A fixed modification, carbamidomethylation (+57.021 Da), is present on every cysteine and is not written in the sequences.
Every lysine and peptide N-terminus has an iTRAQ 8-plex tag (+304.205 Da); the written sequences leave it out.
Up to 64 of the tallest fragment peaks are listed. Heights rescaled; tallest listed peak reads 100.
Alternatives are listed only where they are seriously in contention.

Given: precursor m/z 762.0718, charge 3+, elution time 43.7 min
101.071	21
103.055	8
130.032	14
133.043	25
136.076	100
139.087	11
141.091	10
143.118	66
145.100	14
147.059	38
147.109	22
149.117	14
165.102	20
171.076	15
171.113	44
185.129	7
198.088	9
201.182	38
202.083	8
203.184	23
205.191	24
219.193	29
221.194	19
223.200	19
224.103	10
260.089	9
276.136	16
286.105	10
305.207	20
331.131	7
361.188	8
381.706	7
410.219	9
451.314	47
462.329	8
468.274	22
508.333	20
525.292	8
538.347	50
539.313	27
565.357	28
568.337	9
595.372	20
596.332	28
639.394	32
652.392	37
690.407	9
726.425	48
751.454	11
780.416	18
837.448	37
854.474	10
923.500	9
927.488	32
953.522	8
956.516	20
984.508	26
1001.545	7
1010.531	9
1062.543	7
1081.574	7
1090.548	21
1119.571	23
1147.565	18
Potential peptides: no confident match

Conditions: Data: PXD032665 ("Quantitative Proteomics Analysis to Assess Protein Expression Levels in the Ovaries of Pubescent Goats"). The sample was prepared from Capra hircus. Sample details: strain: Anhui white goat; material: ovary; itraq mix: prepubertal and pubertal ovaries. Cleaved with trypsin. Measurements were performed with Q Exactive HF as the instrument.